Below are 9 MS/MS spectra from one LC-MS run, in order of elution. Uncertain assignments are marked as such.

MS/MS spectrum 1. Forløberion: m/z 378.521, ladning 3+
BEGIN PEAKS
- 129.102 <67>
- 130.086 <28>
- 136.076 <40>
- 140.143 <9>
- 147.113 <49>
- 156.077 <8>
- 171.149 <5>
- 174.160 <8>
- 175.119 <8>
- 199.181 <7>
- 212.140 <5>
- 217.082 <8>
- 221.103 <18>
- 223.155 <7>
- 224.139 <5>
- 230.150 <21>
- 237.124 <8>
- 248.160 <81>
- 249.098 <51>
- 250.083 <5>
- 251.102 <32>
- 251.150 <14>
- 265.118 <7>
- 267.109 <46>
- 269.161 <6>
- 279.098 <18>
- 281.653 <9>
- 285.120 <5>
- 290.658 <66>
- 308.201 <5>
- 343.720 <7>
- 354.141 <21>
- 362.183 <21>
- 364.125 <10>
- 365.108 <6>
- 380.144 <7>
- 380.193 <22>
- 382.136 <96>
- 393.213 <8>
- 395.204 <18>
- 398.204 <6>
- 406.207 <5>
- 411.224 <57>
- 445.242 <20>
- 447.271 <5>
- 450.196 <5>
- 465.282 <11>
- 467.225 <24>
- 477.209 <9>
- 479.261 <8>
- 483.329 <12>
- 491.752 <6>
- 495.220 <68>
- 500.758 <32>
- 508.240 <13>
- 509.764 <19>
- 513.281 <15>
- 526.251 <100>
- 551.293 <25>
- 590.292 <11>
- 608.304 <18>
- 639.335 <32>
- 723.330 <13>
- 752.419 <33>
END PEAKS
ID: N(deam)EHLIDYTK (secure, 99%)
Elemental formula: C50H76N12O18; Calculated mass: 1132.5401 Da; Explained intensity: 80%; Bond coverage: 8 of 8
Assignments:
147.113  y1 +K
248.160  y2 +T
411.224  y3 +Y
526.251  y4 +D
639.335  y5 +I
752.419  y6 +L
445.242  y7++ +H
509.764  y8++ +E
382.136  b3 +N(deam)EH
495.220  b4 +L
608.304  b5 +I
723.330  b6 +D
129.102  y1-H2O
130.086  y1-NH3
230.150  y2-H2O
393.213  y3-H2O
508.240  y4-H2O
500.758  y8-H2O++
364.125  b3-H2O
365.108  b3-NH3
477.209  b4-H2O
590.292  b5-H2O
217.082  a2
354.141  a3
467.225  a4
223.155  internal HL-CO
237.124  internal YT-CO
249.098  internal EH-H2O
251.102  internal DY-CO
251.150  internal HL
265.118  internal YT
267.109  internal EH
279.098  internal DY
362.183  internal EHL-H2O
380.144  internal DYT
380.193  internal EHL
479.261  internal HLID
136.076  Imm-Y

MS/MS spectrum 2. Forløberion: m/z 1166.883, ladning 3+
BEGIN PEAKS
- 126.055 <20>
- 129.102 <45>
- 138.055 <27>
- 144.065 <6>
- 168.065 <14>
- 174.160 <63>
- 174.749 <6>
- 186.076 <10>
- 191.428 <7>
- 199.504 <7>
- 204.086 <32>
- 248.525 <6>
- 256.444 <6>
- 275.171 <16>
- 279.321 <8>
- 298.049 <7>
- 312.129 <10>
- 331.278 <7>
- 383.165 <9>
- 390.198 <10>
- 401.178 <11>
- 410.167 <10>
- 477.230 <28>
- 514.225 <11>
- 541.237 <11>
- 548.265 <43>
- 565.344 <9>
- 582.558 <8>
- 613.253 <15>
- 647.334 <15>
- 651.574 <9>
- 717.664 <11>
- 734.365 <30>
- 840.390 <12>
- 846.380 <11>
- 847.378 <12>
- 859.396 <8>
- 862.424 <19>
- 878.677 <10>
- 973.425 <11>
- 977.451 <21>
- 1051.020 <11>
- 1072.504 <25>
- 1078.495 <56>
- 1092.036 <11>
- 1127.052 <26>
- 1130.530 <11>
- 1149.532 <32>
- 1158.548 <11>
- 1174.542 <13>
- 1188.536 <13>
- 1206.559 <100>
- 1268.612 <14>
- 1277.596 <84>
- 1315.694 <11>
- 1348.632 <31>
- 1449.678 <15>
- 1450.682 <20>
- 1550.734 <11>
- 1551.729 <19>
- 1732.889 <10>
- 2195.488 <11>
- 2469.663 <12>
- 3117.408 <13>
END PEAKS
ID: GNSAASAASQQVTLSAGSQTETTAAGATDQSVASDGAK via the M+2 peak (secure, 98%)
Elemental formula: C138H230N44O62; Calculated mass: 3495.6197 Da; Explained intensity: 61%; Bond coverage: 19 of 37
Assignments:
275.171  y3 +GAK
390.198  y4 +D
477.230  y5 +S
548.265  y6 +A
647.334  y7 +V
734.365  y8 +S
862.424  y9 +Q
977.451  y10 +D
1078.495  y11 +T
1149.532  y12 +A
1206.559  y13 +G
1277.596  y14 +A
1348.632  y15 +A
1449.678  y16 +T
1550.734  y17 +T
840.390  y18++ +E
401.178  b5
973.425  b11
1072.504  b12 +V
129.102  y1-H2O
1188.536  y13-H2O
312.129  b4-H2O
383.165  b5-H2O
541.237  b7-H2O
613.253  b8-NH3
1268.612  b14-H2O
1450.682  y16 iso1
1551.729  y17 iso1

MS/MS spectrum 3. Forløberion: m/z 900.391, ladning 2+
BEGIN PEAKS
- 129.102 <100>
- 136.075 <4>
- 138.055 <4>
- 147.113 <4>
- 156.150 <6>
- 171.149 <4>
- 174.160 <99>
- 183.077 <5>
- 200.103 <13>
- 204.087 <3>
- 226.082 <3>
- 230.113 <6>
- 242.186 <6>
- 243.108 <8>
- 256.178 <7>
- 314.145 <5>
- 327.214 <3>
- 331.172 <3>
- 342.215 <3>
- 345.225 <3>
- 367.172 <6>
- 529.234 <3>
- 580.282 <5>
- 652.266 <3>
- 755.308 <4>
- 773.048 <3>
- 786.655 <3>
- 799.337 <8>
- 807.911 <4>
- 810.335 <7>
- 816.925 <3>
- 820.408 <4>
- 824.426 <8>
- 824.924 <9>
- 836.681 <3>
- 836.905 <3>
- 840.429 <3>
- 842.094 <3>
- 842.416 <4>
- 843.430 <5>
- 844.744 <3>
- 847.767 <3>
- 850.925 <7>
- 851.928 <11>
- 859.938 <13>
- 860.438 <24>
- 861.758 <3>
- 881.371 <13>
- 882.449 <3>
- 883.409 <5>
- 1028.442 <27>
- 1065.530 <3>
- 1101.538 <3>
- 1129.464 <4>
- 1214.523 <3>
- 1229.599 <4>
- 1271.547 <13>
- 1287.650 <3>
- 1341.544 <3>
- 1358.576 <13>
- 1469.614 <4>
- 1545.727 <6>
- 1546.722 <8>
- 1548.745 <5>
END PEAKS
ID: AQNQSGWFADDNVHPN (secure, 99%)
Elemental formula: C77H106N24O27; Calculated mass: 1798.7659 Da; Explained intensity: 23%; Bond coverage: 11 of 15
Assignments:
230.113  y2 +PN
367.172  y3 +H
580.282  y5 +NV
810.335  y7 +DD
881.371  y8 +A
1028.442  y9 +F
1214.523  y10 +W
1271.547  y11 +G
1358.576  y12 +S
200.103  b2 +AQ
314.145  b3 +N
529.234  b5 +QS
1341.544  y12-NH3
1469.614  y13-NH3
183.077  b2-NH3
755.308  b7-NH3

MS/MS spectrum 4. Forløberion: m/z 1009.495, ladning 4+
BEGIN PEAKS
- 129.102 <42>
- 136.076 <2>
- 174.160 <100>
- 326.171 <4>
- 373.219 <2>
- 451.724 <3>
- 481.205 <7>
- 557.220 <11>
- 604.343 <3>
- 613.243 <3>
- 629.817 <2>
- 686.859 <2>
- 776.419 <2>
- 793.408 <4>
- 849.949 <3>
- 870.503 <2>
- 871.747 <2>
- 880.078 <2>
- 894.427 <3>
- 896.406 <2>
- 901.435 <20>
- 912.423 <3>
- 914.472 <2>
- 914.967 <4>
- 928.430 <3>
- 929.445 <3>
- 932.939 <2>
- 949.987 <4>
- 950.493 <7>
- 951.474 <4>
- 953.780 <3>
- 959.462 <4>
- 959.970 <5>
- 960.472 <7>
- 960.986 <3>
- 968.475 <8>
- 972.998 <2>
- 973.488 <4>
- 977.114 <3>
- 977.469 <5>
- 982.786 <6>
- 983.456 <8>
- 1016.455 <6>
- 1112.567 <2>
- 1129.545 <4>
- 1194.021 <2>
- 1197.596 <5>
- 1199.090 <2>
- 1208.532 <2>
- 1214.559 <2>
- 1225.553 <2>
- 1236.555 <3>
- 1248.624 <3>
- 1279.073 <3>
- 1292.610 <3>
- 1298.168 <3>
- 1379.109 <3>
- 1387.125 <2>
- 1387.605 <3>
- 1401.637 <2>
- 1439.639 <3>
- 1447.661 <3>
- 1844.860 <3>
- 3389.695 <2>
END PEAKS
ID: HQKPTNVNPQGGIVDIEAPIDASNVM(ox)YLDPSTNEPTR via the M+1 peak (probable, 90%)
Elemental formula: C172H273N49O61S; Calculated mass: 4032.9487 Da; Explained intensity: 21%; Bond coverage: 13 of 36
Assignments:
373.219  y3 +PTR
901.435  y8
1016.455  y9 +D
1129.545  y10 +L
1292.610  y11 +Y
1439.639  y12 +M(ox)
629.817  b12++
793.408  b15++ +IVD
849.949  b16++ +I
914.472  b17++ +E
949.987  b18++ +A
1112.567  b21++ +PID
1248.624  b24++ +ASN
1298.168  b25++ +V
451.724  b8-NH3++
136.076  Imm-Y
914.967  b17++ iso1
950.493  b18++ iso1

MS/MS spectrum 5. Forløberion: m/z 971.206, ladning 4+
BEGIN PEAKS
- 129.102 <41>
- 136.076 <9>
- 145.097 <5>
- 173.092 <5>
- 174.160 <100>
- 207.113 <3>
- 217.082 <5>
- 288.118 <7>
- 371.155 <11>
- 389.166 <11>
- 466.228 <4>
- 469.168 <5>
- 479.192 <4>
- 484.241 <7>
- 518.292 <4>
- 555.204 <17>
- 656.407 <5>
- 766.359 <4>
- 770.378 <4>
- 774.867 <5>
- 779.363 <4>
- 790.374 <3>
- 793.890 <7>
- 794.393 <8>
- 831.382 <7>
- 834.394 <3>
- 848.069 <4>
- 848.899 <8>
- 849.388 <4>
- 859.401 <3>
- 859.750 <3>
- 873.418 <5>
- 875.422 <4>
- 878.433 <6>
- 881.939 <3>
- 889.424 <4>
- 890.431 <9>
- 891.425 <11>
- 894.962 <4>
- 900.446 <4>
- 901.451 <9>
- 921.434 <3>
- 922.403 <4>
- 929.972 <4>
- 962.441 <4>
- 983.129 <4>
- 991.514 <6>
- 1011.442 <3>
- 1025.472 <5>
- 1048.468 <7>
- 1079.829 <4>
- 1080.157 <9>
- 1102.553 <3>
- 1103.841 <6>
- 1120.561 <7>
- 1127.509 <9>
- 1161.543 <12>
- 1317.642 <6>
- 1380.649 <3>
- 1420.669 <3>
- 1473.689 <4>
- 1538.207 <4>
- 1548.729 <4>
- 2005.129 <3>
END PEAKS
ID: TADTIAAYENAGYQLYRDDYPTAGVIYDHDGSVQK via the M+1 peak (favoured, 75%) / TADTIAAYEN(deam)AGYQLYRDDYPTAGVIYDHDGSVQK (outside chance, 10%)
Either deamidation, or the instrument picked a heavier isotope.
Assignments under the best match:
518.292  y5
770.378  y7 +HD
1048.468  y9 +YD
1161.543  y10 +I
1317.642  y12 +GV
793.890  y15++ +PTA
875.422  y16++ +Y
1380.649  y24++
1025.472  y27+++ +ENA
1079.829  y28+++ +Y
173.092  b2 +TA
288.118  b3 +D
389.166  b4 +T
129.102  y1-H2O
371.155  b4-H2O
484.241  b5-H2O
145.097  a2
136.076  Imm-Y
794.393  y15++ iso1
1080.157  y28+++ iso1

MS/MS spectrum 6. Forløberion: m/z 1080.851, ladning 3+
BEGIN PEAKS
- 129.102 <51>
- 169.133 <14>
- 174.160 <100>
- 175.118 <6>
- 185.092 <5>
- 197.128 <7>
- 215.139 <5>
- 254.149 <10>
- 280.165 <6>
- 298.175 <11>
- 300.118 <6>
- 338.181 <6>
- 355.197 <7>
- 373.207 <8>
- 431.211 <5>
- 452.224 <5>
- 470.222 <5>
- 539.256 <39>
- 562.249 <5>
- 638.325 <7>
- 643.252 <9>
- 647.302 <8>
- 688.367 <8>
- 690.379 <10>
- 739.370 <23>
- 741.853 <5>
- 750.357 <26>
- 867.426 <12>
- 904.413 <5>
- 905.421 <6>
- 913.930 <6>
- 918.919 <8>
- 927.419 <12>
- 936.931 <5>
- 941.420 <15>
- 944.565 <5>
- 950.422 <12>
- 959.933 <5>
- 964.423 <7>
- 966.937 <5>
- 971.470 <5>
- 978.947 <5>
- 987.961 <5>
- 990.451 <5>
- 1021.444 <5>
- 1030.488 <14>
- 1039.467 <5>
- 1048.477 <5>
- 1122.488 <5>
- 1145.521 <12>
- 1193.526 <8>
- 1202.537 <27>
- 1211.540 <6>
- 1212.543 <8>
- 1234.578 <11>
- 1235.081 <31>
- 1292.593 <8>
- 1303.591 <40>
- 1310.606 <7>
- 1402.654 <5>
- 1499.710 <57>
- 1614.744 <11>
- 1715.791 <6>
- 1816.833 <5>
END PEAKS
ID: ATVTYEDTTTGAVLTTDPVTGDYQTVSNYR via the M+1 peak (secure, 98%)
Elemental formula: C139H215N35O54; Calculated mass: 3238.5154 Da; Explained intensity: 55%; Bond coverage: 19 of 29
Assignments:
175.118  y1 +R
338.181  y2 +Y
452.224  y3 +N
539.256  y4 +S
638.325  y5 +V
739.370  y6 +T
867.426  y7 +Q
1030.488  y8 +Y
1145.521  y9 +D
1202.537  y10 +G
1303.591  y11 +T
1402.654  y12 +V
1499.710  y13 +P
750.357  y13++
1614.744  y14 +D
1715.791  y15 +T
1816.833  y16 +T
373.207  b4
1211.540  b12
1310.606  b13 +V
254.149  b3-H2O
355.197  b4-H2O
647.302  b6-H2O
964.423  b9-H2O
1122.488  b11-H2O
1193.526  b12-H2O
1292.593  b13-H2O
169.133  internal PV-CO
197.128  internal PV
215.139  internal LT
280.165  internal PVT-H2O
298.175  internal PVT
431.211  internal LTTD
470.222  internal PVTGD
1212.543  b12 iso1

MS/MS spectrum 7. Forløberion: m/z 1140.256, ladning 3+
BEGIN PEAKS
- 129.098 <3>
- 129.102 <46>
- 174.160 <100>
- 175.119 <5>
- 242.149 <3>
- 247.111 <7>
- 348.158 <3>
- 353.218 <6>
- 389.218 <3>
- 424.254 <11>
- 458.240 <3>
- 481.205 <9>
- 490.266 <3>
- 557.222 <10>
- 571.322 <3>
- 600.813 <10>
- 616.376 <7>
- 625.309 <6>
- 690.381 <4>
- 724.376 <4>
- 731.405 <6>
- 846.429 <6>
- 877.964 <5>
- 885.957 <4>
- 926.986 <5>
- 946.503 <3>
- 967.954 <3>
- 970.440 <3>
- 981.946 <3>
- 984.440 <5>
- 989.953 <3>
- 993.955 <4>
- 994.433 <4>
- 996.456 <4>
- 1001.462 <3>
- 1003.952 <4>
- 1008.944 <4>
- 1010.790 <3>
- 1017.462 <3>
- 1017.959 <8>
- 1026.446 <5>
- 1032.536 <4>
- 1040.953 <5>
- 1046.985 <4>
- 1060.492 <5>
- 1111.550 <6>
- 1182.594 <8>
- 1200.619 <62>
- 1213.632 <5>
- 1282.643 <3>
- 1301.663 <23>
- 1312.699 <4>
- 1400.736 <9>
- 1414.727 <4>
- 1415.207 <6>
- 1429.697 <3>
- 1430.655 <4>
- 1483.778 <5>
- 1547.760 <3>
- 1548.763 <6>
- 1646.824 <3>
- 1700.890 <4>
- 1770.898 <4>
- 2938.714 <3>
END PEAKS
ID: VAAFSIPGYHAVVTGTQAVM(ox)VTPASVDDVQTIR via the M+2 peak (probable, 90%)
Elemental formula: C151H242N40O48S; Calculated mass: 3415.7446 Da; Explained intensity: 40%; Bond coverage: 15 of 32
Assignments:
175.119  y1 +R
616.376  y5
731.405  y6 +D
846.429  y7 +D
1032.536  y9 +SV
1200.619  y11 +PA
600.813  y11++
1301.663  y12 +T
1400.736  y13 +V
1547.760  y14 +M(ox)
1646.824  y15 +V
1414.727  y27++
242.149  b3 +VAA
389.218  b4 +F
1213.632  b12
1312.699  b13 +V
1770.898  b18
885.957  b18++
1182.594  y11-H2O
1483.778  y14-CH4SO
458.240  b5-H2O
571.322  b6-H2O
926.986  b19-NH3++
348.158  internal M(ox)VT
625.309  internal PGYHAV
1548.763  y14 iso1

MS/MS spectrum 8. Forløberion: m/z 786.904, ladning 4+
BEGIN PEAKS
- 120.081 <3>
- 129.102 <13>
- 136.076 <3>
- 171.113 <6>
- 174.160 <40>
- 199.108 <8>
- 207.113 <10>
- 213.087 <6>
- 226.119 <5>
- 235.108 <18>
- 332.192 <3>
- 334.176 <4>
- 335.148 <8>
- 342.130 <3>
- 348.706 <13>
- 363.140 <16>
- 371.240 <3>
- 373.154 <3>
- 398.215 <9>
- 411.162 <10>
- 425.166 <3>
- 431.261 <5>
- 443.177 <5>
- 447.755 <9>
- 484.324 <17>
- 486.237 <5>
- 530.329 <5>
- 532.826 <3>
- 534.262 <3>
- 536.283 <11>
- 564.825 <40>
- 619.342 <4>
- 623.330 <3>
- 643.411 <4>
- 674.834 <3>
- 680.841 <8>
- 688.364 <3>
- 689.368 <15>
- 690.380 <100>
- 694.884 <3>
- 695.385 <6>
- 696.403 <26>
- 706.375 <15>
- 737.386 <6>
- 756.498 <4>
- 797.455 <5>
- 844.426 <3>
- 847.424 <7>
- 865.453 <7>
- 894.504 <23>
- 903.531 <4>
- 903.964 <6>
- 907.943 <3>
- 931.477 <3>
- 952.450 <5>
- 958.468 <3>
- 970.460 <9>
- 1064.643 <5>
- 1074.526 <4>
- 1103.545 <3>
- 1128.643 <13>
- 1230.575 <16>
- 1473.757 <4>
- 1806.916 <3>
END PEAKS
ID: SFVPDDTKLPEHLVDIPDETPTPDLPVR via the M+2 peak (probable, 90%)
Elemental formula: C141H220N34O47; Calculated mass: 3141.5870 Da; Explained intensity: 26%; Bond coverage: 10 of 27
Assignments:
371.240  y3 +PVR
484.324  y4 +L
696.403  y6 +PD
348.706  y6++
797.455  y7 +T
894.504  y8 +P
447.755  y8++
235.108  b2 +SF
334.176  b3 +V
847.424  b15++
1806.916  b16 +I
903.964  b16++
1074.526  b19++ +PDE
674.834  b12-H2O++
207.113  a2
342.130  internal PDE
443.177  internal PDET
120.081  Imm-F

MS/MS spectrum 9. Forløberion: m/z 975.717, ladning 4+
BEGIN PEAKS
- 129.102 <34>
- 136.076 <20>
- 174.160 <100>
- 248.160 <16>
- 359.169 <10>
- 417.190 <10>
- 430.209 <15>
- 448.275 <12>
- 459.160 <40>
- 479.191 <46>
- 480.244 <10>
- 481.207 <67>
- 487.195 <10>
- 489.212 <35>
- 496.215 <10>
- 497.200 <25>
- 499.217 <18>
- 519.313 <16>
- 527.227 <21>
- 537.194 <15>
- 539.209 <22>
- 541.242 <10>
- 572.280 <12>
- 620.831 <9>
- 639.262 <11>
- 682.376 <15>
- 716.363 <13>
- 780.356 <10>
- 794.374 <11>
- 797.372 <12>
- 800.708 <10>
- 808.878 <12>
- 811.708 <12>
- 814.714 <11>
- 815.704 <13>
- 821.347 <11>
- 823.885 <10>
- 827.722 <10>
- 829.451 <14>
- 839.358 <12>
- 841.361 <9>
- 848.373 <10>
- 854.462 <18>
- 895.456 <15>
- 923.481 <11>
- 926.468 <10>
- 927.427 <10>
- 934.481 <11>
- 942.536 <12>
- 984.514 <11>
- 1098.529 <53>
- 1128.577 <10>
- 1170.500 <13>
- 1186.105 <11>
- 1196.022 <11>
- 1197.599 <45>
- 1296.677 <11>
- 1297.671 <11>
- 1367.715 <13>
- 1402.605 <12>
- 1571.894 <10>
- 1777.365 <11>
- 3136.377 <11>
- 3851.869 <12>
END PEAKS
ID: YSGDAANYTINYSVGQQAQPFNAAAVVDETAYATVTK via the M+1 peak (probable, 85%)
Elemental formula: C172H256N44O60; Calculated mass: 3897.8333 Da; Explained intensity: 29%; Bond coverage: 11 of 36
Assignments:
248.160  y2 +TK
448.275  y4 +TV
519.313  y5 +A
682.376  y6 +Y
854.462  y8 +TA
1098.529  y10 +DE
1197.599  y11 +V
1296.677  y12 +V
1367.715  y13 +A
934.481  y18++
1170.500  b11
129.102  y1-H2O
359.169  internal PFN
430.209  internal PFNA
572.280  internal PFNAAA
136.076  Imm-Y
1297.671  y12 iso1

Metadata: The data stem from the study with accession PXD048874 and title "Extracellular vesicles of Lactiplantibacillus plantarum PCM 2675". The sample: organism: Lactiplantibacillus plantarum; strain: PCM 2675; material: extracellular vesicles; medium: MRS agar. Digestion enzyme: trypsin. Measurements were performed with Q Exactive HF as the instrument.